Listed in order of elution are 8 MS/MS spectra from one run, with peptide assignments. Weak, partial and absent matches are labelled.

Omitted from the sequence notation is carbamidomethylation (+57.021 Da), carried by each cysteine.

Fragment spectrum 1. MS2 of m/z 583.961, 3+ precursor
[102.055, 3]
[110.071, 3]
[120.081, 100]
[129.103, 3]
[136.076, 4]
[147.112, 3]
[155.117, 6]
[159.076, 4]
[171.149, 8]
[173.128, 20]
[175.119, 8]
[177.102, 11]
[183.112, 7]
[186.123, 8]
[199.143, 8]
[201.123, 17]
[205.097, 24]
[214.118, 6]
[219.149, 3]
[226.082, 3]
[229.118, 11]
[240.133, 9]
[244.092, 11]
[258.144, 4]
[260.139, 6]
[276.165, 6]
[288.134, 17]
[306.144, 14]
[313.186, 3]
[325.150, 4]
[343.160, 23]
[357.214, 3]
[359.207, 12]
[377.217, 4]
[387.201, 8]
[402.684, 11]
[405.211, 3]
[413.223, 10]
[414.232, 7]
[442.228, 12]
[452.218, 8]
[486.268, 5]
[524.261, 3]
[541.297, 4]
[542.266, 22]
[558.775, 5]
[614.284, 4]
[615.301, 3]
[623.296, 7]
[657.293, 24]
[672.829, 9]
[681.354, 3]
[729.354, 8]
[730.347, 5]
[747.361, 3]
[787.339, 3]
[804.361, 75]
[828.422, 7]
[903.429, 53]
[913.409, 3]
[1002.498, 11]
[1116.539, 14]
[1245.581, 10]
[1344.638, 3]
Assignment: FGTVVENVVFDEHTR picked at isotope +1
ID confidence: high, 99%
Alternatives: nothing close
Elemental formula: C78H117N21O25
Theoretical neutral mass: 1747.8529 Da
What each peak is:
[102.055, 3] <E immonium>
[110.071, 3] <H immonium>
[120.081, 100] <F immonium>
[129.103, 3] <?>
[136.076, 4] <?>
[147.112, 3] <?>
[155.117, 6] <?>
[159.076, 4] <int GT>
[171.149, 8] <int VV-CO>
[173.128, 20] <int TV-CO>
[175.119, 8] <y_1>
[177.102, 11] <a_2>
[183.112, 7] <int TV-H2O>
[186.123, 8] <int NV-CO>
[199.143, 8] <int VV>
[201.123, 17] <int TV>
[205.097, 24] <b_2>
[214.118, 6] <int NV>
[219.149, 3] <?>
[226.082, 3] <int EN-H2O>
[229.118, 11] <int VE>
[240.133, 9] <int GTV-H2O>
[244.092, 11] <int EN>
[258.144, 4] <int GTV>
[260.139, 6] <?>
[276.165, 6] <y_2>
[288.134, 17] <b_3-H2O>
[306.144, 14] <b_3>
[313.186, 3] <int NVV>
[325.150, 4] <int VEN-H2O>
[343.160, 23] <int VEN>
[357.214, 3] <int GTVV>
[359.207, 12] <?>
[377.217, 4] <a_4>
[387.201, 8] <b_4-H2O>
[402.684, 11] <y_6²⁺>
[405.211, 3] <b_4>
[413.223, 10] <y_3>
[414.232, 7] <?>
[442.228, 12] <int VVEN>
[452.218, 8] <y_7²⁺>
[486.268, 5] <b_5-H2O>
[524.261, 3] <y_4-H2O>
[541.297, 4] <?>
[542.266, 22] <y_4>
[558.775, 5] <y_9²⁺>
[614.284, 4] <y_10-H2O²⁺>
[615.301, 3] <?>
[623.296, 7] <y_10²⁺>
[657.293, 24] <y_5>
[672.829, 9] <y_11²⁺>
[681.354, 3] <?>
[729.354, 8] <b_7-H2O>
[730.347, 5] <?>
[747.361, 3] <b_7>
[787.339, 3] <y_6-NH3>
[804.361, 75] <y_6>
[828.422, 7] <b_8-H2O>
[903.429, 53] <y_7>
[913.409, 3] <?>
[1002.498, 11] <y_8>
[1116.539, 14] <y_9>
[1245.581, 10] <y_10>
[1344.638, 3] <y_11>

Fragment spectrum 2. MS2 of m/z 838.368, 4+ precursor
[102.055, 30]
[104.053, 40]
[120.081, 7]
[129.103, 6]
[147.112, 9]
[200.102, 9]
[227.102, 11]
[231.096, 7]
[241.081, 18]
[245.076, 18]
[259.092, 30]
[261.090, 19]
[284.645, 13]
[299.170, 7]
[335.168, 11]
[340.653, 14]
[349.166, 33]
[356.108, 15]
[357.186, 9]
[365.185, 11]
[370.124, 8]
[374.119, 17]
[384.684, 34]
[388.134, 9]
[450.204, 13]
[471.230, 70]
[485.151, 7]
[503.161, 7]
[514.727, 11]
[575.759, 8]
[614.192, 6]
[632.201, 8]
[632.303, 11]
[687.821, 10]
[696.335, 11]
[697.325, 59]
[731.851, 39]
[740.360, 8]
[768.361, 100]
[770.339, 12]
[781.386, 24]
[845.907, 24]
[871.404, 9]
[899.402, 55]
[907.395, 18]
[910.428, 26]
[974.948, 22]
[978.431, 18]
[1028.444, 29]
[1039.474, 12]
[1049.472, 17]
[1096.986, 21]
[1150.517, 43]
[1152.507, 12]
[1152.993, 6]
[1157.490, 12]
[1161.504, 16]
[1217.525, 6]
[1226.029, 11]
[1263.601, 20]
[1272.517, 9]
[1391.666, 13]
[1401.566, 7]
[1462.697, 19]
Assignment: RAENPEAMEEDEEEEVAQITAAHFEESMK picked at isotope +1
ID confidence: high, 99%
Alternatives: nothing close
Elemental formula: C138H213N37O56S2
Theoretical neutral mass: 3348.4398 Da
What each peak is:
[102.055, 30] <E immonium>
[104.053, 40] <M immonium>
[120.081, 7] <F immonium>
[129.103, 6] <y_1-H2O>
[147.112, 9] <y_1>
[200.102, 9] <int AQ>
[227.102, 11] <int PE>
[231.096, 7] <int EE-CO>
[241.081, 18] <int EE-H2O>
[245.076, 18] <int ED>
[259.092, 30] <int EE>
[261.090, 19] <int ME>
[284.645, 13] <b_5²⁺>
[299.170, 7] <int VAQ>
[335.168, 11] <?>
[340.653, 14] <b_6-NH3²⁺>
[349.166, 33] <b_6²⁺>
[356.108, 15] <int EED-H2O>
[357.186, 9] <b_3>
[365.185, 11] <y_3>
[370.124, 8] <int EEE-H2O>
[374.119, 17] <int EED>
[384.684, 34] <b_7²⁺>
[388.134, 9] <int EEE>
[450.204, 13] <b_8²⁺>
[471.230, 70] <b_4>
[485.151, 7] <?>
[503.161, 7] <int EEDE>
[514.727, 11] <b_9²⁺>
[575.759, 8] <y_10²⁺>
[614.192, 6] <?>
[632.201, 8] <?>
[632.303, 11] <y_11²⁺>
[687.821, 10] <y_12-NH3²⁺>
[696.335, 11] <y_12²⁺>
[697.325, 59] <b_6>
[731.851, 39] <y_13²⁺>
[740.360, 8] <?>
[768.361, 100] <b_7>
[770.339, 12] <y_6>
[781.386, 24] <y_14²⁺>
[845.907, 24] <y_15²⁺>
[871.404, 9] <a_8>
[899.402, 55] <b_8>
[907.395, 18] <y_7>
[910.428, 26] <y_16²⁺>
[974.948, 22] <y_17²⁺>
[978.431, 18] <y_8>
[1028.444, 29] <b_9>
[1039.474, 12] <y_18²⁺>
[1049.472, 17] <y_9>
[1096.986, 21] <y_19²⁺>
[1150.517, 43] <y_10>
[1152.507, 12] <y_20-H2O²⁺>
[1152.993, 6] <y_20-NH3²⁺>
[1157.490, 12] <b_10>
[1161.504, 16] <y_20²⁺>
[1217.525, 6] <?>
[1226.029, 11] <y_21²⁺>
[1263.601, 20] <y_11>
[1272.517, 9] <b_11>
[1391.666, 13] <y_12>
[1401.566, 7] <b_12>
[1462.697, 19] <y_13>

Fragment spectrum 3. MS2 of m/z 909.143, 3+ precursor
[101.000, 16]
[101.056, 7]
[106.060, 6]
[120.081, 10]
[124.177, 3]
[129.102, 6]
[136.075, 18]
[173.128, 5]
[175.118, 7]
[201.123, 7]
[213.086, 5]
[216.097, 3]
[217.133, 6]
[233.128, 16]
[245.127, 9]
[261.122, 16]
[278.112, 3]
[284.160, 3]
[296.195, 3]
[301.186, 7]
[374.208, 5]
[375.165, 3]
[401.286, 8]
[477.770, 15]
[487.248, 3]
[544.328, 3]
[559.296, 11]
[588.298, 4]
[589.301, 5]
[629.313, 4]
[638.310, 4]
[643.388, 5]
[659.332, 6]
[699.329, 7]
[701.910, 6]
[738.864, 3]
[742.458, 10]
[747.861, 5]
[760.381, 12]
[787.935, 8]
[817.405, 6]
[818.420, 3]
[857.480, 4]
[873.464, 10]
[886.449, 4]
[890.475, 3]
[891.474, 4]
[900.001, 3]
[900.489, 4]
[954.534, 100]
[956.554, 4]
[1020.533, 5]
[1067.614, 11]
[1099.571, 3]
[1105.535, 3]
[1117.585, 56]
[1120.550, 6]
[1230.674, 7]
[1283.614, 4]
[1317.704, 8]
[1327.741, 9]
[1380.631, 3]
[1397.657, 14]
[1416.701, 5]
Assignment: VTLEEKGESFYNPYIPDVVQQLR picked at isotope +1
ID confidence: fairly high, 90%
Alternatives: nothing close
Elemental formula: C124H190N30O39
Theoretical neutral mass: 2723.3806 Da
What each peak is:
[101.000, 16] <?>
[101.056, 7] <?>
[106.060, 6] <?>
[120.081, 10] <F immonium>
[124.177, 3] <?>
[129.102, 6] <?>
[136.075, 18] <Y immonium>
[173.128, 5] <a_2>
[175.118, 7] <y_1>
[201.123, 7] <b_2>
[213.086, 5] <int PD>
[216.097, 3] <?>
[217.133, 6] <?>
[233.128, 16] <int PY-CO>
[245.127, 9] <?>
[261.122, 16] <int PY>
[278.112, 3] <int YN>
[284.160, 3] <?>
[296.195, 3] <b_3-H2O>
[301.186, 7] <?>
[374.208, 5] <int PYI>
[375.165, 3] <int YNP>
[401.286, 8] <?>
[477.770, 15] <y_8²⁺>
[487.248, 3] <b_9²⁺>
[544.328, 3] <?>
[559.296, 11] <?>
[588.298, 4] <?>
[589.301, 5] <?>
[629.313, 4] <?>
[638.310, 4] <?>
[643.388, 5] <y_5>
[659.332, 6] <?>
[699.329, 7] <b_12²⁺>
[701.910, 6] <?>
[738.864, 3] <?>
[742.458, 10] <y_6>
[747.861, 5] <b_13²⁺>
[760.381, 12] <?>
[787.935, 8] <?>
[817.405, 6] <?>
[818.420, 3] <?>
[857.480, 4] <y_7>
[873.464, 10] <?>
[886.449, 4] <b_8>
[890.475, 3] <?>
[891.474, 4] <?>
[900.001, 3] <?>
[900.489, 4] <?>
[954.534, 100] <y_8>
[956.554, 4] <?>
[1020.533, 5] <?>
[1067.614, 11] <y_9>
[1099.571, 3] <?>
[1105.535, 3] <?>
[1117.585, 56] <?>
[1120.550, 6] <b_10>
[1230.674, 7] <y_10>
[1283.614, 4] <b_11>
[1317.704, 8] <?>
[1327.741, 9] <y_11>
[1380.631, 3] <b_12-NH3>
[1397.657, 14] <b_12>
[1416.701, 5] <?>

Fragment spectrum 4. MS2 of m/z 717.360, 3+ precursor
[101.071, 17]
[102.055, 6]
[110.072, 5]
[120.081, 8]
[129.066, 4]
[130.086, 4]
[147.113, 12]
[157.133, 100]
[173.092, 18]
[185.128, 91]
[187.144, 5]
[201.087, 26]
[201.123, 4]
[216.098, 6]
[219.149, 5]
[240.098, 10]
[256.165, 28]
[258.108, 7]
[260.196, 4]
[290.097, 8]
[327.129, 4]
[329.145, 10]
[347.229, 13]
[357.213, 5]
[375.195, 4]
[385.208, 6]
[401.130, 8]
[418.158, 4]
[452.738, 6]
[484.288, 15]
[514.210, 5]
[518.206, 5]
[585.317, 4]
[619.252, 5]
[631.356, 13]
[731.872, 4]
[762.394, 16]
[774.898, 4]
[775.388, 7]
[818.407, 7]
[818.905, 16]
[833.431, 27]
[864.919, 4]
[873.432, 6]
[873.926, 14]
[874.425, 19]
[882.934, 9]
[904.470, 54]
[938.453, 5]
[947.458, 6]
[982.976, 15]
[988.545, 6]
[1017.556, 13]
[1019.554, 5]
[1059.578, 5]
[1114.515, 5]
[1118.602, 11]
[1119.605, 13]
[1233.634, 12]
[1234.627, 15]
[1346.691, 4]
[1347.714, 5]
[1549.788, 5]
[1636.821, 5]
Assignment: ALAEQ[Deamidated]SSDLDTIAAMFHSIK picked at isotope +1
ID confidence: low, 55%
Alternatives: ALAEQSSDLDTIAAMFHSIK picked at isotope +2 [very low, 35%]
Either deamidation, or the instrument picked a heavier isotope.
What each peak is for the leading candidate:
[101.071, 17] <?>
[102.055, 6] <E immonium>
[110.072, 5] <H immonium>
[120.081, 8] <F immonium>
[129.066, 4] <?>
[130.086, 4] <y_1-NH3>
[147.113, 12] <y_1>
[157.133, 100] <a_2>
[173.092, 18] <int AE-CO>
[185.128, 91] <b_2>
[187.144, 5] <?>
[201.087, 26] <int AE>
[201.123, 4] <int SI>
[216.098, 6] <?>
[219.149, 5] <?>
[240.098, 10] <?>
[256.165, 28] <b_3>
[258.108, 7] <?>
[260.196, 4] <y_2>
[290.097, 8] <int SSD>
[327.129, 4] <?>
[329.145, 10] <?>
[347.229, 13] <y_3>
[357.213, 5] <a_4>
[375.195, 4] <?>
[385.208, 6] <b_4>
[401.130, 8] <?>
[418.158, 4] <?>
[452.738, 6] <y_8²⁺>
[484.288, 15] <y_4>
[514.210, 5] <?>
[518.206, 5] <?>
[585.317, 4] <?>
[619.252, 5] <?>
[631.356, 13] <y_5>
[731.872, 4] <?>
[762.394, 16] <y_6>
[774.898, 4] <y_14²⁺>
[775.388, 7] <?>
[818.407, 7] <y_15²⁺>
[818.905, 16] <y_15²⁺ isotope>
[833.431, 27] <y_7>
[864.919, 4] <?>
[873.432, 6] <?>
[873.926, 14] <y_16-H2O²⁺>
[874.425, 19] <y_16-H2O²⁺ isotope>
[882.934, 9] <y_16²⁺>
[904.470, 54] <y_8>
[938.453, 5] <y_17-H2O²⁺>
[947.458, 6] <y_17²⁺>
[982.976, 15] <y_18²⁺>
[988.545, 6] <?>
[1017.556, 13] <y_9>
[1019.554, 5] <?>
[1059.578, 5] <?>
[1114.515, 5] <?>
[1118.602, 11] <y_10>
[1119.605, 13] <y_10 isotope>
[1233.634, 12] <y_11>
[1234.627, 15] <y_11 isotope>
[1346.691, 4] <?>
[1347.714, 5] <?>
[1549.788, 5] <?>
[1636.821, 5] <?>

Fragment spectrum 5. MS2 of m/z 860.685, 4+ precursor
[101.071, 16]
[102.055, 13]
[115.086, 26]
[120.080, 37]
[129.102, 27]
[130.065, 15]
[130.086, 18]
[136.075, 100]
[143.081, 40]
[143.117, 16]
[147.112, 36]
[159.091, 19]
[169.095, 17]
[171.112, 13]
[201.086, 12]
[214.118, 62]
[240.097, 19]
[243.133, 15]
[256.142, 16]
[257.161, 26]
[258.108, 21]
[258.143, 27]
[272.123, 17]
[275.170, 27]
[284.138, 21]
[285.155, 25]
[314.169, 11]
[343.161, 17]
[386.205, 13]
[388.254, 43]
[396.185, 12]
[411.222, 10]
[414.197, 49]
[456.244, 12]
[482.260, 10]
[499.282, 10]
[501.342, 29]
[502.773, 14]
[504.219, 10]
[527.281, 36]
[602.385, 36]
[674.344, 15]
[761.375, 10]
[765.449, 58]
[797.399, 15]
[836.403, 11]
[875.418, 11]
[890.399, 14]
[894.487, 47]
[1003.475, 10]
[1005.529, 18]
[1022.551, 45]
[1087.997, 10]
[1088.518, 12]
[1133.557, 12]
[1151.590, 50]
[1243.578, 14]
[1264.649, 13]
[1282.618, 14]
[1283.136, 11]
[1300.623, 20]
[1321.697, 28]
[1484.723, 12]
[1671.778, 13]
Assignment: AAAAEIFSNPDVVKEEPWYGIEQEYTLLQK picked at isotope +1
ID confidence: high, 99%
Alternatives: nothing close
Elemental formula: C158H236N36O50
Theoretical neutral mass: 3437.7031 Da
What each peak is:
[101.071, 16] <Q immonium>
[102.055, 13] <E immonium>
[115.086, 26] <a_2>
[120.080, 37] <F immonium>
[129.102, 27] <y_1-H2O>
[130.065, 15] <?>
[130.086, 18] <y_1-NH3>
[136.075, 100] <Y immonium>
[143.081, 40] <b_2>
[143.117, 16] <int GI-CO>
[147.112, 36] <y_1>
[159.091, 19] <W immonium>
[169.095, 17] <?>
[171.112, 13] <int GI>
[201.086, 12] <int AE>
[214.118, 62] <b_3>
[240.097, 19] <int EQ-H2O>
[243.133, 15] <int EI>
[256.142, 16] <int PW-CO>
[257.161, 26] <y_2-H2O>
[258.108, 21] <int EQ>
[258.143, 27] <y_2-NH3>
[272.123, 17] <int AAE>
[275.170, 27] <y_2>
[284.138, 21] <int PW>
[285.155, 25] <b_4>
[314.169, 11] <int AEI>
[343.161, 17] <int AAAE>
[386.205, 13] <a_5>
[388.254, 43] <y_3>
[396.185, 12] <b_5-H2O>
[411.222, 10] <int PDVV>
[414.197, 49] <b_5>
[456.244, 12] <?>
[482.260, 10] <?>
[499.282, 10] <a_6>
[501.342, 29] <y_4>
[502.773, 14] <y_8-H2O²⁺>
[504.219, 10] <int PWYG>
[527.281, 36] <b_6>
[602.385, 36] <y_5>
[674.344, 15] <b_7>
[761.375, 10] <b_8>
[765.449, 58] <y_6>
[797.399, 15] <?>
[836.403, 11] <?>
[875.418, 11] <b_9>
[890.399, 14] <?>
[894.487, 47] <y_7>
[1003.475, 10] <?>
[1005.529, 18] <y_8-NH3>
[1022.551, 45] <y_8>
[1087.997, 10] <?>
[1088.518, 12] <?>
[1133.557, 12] <?>
[1151.590, 50] <y_9>
[1243.578, 14] <?>
[1264.649, 13] <?>
[1282.618, 14] <?>
[1283.136, 11] <?>
[1300.623, 20] <?>
[1321.697, 28] <y_11>
[1484.723, 12] <?>
[1671.778, 13] <?>

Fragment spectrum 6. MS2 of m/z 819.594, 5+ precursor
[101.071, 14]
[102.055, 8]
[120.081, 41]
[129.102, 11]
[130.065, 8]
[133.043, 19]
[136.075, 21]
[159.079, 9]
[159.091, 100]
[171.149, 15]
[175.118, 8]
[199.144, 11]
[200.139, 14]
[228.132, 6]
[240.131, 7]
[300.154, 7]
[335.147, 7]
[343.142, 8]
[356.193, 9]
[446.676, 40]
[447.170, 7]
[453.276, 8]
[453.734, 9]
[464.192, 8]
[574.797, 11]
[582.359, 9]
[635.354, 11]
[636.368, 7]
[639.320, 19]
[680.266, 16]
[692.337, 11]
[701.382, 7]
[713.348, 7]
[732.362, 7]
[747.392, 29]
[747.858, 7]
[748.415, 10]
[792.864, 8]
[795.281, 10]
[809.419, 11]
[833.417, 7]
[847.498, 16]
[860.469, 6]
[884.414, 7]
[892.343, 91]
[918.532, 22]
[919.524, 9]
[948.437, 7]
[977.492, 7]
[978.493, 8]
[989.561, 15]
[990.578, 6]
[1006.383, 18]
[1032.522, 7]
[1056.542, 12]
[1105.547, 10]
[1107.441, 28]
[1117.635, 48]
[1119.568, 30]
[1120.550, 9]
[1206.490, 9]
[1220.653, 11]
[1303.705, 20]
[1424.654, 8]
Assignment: VVDLAHLVAAQWPGVAKPSGDPLEEFCVTNPDTDECR picked at isotope +1
ID confidence: fairly high, 90%
Alternatives: nothing close
Elemental formula: C178H274N48O59S2
Theoretical neutral mass: 4091.9357 Da
What each peak is:
[101.071, 14] <Q immonium>
[102.055, 8] <E immonium>
[120.081, 41] <F immonium>
[129.102, 11] <?>
[130.065, 8] <?>
[133.043, 19] <C(cam) immonium>
[136.075, 21] <?>
[159.079, 9] <?>
[159.091, 100] <W immonium>
[171.149, 15] <a_2>
[175.118, 8] <y_1>
[199.144, 11] <b_2>
[200.139, 14] <int AK>
[228.132, 6] <int GVA>
[240.131, 7] <?>
[300.154, 7] <int DLA>
[335.147, 7] <y_2>
[343.142, 8] <?>
[356.193, 9] <?>
[446.676, 40] <y_7²⁺>
[447.170, 7] <y_3-NH3>
[453.276, 8] <?>
[453.734, 9] <?>
[464.192, 8] <y_3>
[574.797, 11] <?>
[582.359, 9] <?>
[635.354, 11] <b_6>
[636.368, 7] <?>
[639.320, 19] <?>
[680.266, 16] <y_5>
[692.337, 11] <?>
[701.382, 7] <?>
[713.348, 7] <?>
[732.362, 7] <?>
[747.392, 29] <?>
[747.858, 7] <?>
[748.415, 10] <?>
[792.864, 8] <?>
[795.281, 10] <y_6>
[809.419, 11] <?>
[833.417, 7] <?>
[847.498, 16] <b_8>
[860.469, 6] <?>
[884.414, 7] <?>
[892.343, 91] <y_7>
[918.532, 22] <b_9>
[919.524, 9] <?>
[948.437, 7] <?>
[977.492, 7] <?>
[978.493, 8] <?>
[989.561, 15] <b_10>
[990.578, 6] <?>
[1006.383, 18] <y_8>
[1032.522, 7] <?>
[1056.542, 12] <?>
[1105.547, 10] <?>
[1107.441, 28] <y_9>
[1117.635, 48] <b_11>
[1119.568, 30] <?>
[1120.550, 9] <?>
[1206.490, 9] <y_10>
[1220.653, 11] <?>
[1303.705, 20] <b_12>
[1424.654, 8] <?>

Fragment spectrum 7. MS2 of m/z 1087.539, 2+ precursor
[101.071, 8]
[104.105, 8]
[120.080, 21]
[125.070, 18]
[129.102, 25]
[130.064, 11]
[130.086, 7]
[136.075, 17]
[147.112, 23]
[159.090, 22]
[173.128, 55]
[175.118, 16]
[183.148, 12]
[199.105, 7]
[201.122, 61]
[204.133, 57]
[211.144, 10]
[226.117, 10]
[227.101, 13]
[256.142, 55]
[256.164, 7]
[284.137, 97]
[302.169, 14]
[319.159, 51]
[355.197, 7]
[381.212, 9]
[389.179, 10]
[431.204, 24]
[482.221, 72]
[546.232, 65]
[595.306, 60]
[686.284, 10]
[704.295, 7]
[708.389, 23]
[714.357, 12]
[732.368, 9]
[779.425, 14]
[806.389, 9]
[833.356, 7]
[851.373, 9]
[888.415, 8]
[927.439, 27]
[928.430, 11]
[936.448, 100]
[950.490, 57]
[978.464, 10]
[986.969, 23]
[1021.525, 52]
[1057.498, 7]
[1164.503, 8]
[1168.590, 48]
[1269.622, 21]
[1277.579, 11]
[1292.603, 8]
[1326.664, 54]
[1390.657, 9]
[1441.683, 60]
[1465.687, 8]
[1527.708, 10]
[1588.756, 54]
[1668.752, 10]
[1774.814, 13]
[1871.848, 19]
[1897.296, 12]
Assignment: SLTPWFDGTFAGNALLYDGK picked at isotope +1
ID confidence: high, 99%
Alternatives: nothing close
Elemental formula: C102H145N23O30
Theoretical neutral mass: 2172.0528 Da
What each peak is:
[101.071, 8] <?>
[104.105, 8] <?>
[120.080, 21] <F immonium>
[125.070, 18] <?>
[129.102, 25] <y_1-H2O>
[130.064, 11] <?>
[130.086, 7] <y_1-NH3>
[136.075, 17] <Y immonium>
[147.112, 23] <y_1>
[159.090, 22] <W immonium>
[173.128, 55] <a_2>
[175.118, 16] <?>
[183.148, 12] <?>
[199.105, 7] <int TP>
[201.122, 61] <b_2>
[204.133, 57] <y_2>
[211.144, 10] <?>
[226.117, 10] <?>
[227.101, 13] <?>
[256.142, 55] <int PW-CO>
[256.164, 7] <?>
[284.137, 97] <int PW>
[302.169, 14] <b_3>
[319.159, 51] <y_3>
[355.197, 7] <?>
[381.212, 9] <b_4-H2O>
[389.179, 10] <?>
[431.204, 24] <int PWF>
[482.221, 72] <y_4>
[546.232, 65] <int PWFD>
[595.306, 60] <y_5>
[686.284, 10] <?>
[704.295, 7] <int PWFDGT>
[708.389, 23] <y_6>
[714.357, 12] <b_6-H2O>
[732.368, 9] <b_6>
[779.425, 14] <y_7>
[806.389, 9] <?>
[833.356, 7] <?>
[851.373, 9] <?>
[888.415, 8] <?>
[927.439, 27] <y_17-H2O²⁺>
[928.430, 11] <?>
[936.448, 100] <y_17²⁺>
[950.490, 57] <y_9>
[978.464, 10] <y_18-NH3²⁺>
[986.969, 23] <y_18²⁺>
[1021.525, 52] <y_10>
[1057.498, 7] <?>
[1164.503, 8] <?>
[1168.590, 48] <y_11>
[1269.622, 21] <?>
[1277.579, 11] <?>
[1292.603, 8] <?>
[1326.664, 54] <y_13>
[1390.657, 9] <?>
[1441.683, 60] <y_14>
[1465.687, 8] <?>
[1527.708, 10] <?>
[1588.756, 54] <y_15>
[1668.752, 10] <?>
[1774.814, 13] <?>
[1871.848, 19] <?>
[1897.296, 12] <?>

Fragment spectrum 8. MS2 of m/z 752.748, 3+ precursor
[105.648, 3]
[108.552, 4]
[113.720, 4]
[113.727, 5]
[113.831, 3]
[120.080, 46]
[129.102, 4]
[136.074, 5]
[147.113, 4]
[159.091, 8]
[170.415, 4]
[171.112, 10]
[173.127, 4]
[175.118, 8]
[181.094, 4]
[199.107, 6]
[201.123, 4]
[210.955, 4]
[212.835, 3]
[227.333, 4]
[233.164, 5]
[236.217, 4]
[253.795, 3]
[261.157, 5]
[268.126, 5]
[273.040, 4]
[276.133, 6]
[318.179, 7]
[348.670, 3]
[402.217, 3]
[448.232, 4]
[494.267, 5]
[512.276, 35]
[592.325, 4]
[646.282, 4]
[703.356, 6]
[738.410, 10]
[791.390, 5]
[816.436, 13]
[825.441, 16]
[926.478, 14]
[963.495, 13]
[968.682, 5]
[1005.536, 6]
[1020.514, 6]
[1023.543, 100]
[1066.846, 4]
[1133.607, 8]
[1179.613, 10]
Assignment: FQGLAWLFLGVPTSSSLLYR picked at isotope +1
ID confidence: high, 99%
Alternatives: nothing close
Elemental formula: C109H163N25O27
Theoretical neutral mass: 2254.2150 Da
What each peak is:
[105.648, 3] <?>
[108.552, 4] <?>
[113.720, 4] <?>
[113.727, 5] <?>
[113.831, 3] <?>
[120.080, 46] <F immonium>
[129.102, 4] <?>
[136.074, 5] <Y immonium>
[147.113, 4] <?>
[159.091, 8] <W immonium>
[170.415, 4] <?>
[171.112, 10] <int GL>
[173.127, 4] <int SL-CO>
[175.118, 8] <y_1>
[181.094, 4] <int PT-H2O>
[199.107, 6] <int PT>
[201.123, 4] <int SL>
[210.955, 4] <?>
[212.835, 3] <?>
[227.333, 4] <?>
[233.164, 5] <int LF-CO>
[236.217, 4] <?>
[253.795, 3] <?>
[261.157, 5] <int LF>
[268.126, 5] <?>
[273.040, 4] <?>
[276.133, 6] <b_2>
[318.179, 7] <int FLG>
[348.670, 3] <?>
[402.217, 3] <?>
[448.232, 4] <?>
[494.267, 5] <?>
[512.276, 35] <y_9²⁺>
[592.325, 4] <?>
[646.282, 4] <?>
[703.356, 6] <b_6>
[738.410, 10] <y_6>
[791.390, 5] <?>
[816.436, 13] <b_7>
[825.441, 16] <y_7>
[926.478, 14] <?>
[963.495, 13] <b_8>
[968.682, 5] <?>
[1005.536, 6] <y_9-H2O>
[1020.514, 6] <?>
[1023.543, 100] <y_9>
[1066.846, 4] <?>
[1133.607, 8] <b_10>
[1179.613, 10] <?>

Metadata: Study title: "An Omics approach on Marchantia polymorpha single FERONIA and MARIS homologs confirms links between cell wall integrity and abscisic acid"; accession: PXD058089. Sample from Marchantia polymorpha. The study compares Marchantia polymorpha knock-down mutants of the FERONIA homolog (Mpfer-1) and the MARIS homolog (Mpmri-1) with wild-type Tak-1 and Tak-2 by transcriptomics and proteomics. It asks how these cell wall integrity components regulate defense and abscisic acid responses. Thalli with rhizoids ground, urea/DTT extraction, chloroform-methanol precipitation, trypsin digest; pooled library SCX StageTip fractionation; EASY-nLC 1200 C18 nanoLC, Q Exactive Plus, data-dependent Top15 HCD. Recorded for this sample: run type: fraction series; material: thallus with rhizoids; pooled conditions: Tak-1, Tak-2, Mpfer-1, Mpmri-1; extract: strong cation exchange fractionation; fraction: SCX fraction 8. Enzyme: trypsin. Spectra were acquired by HCD fragmentation; the instrument was Q Exactive Plus.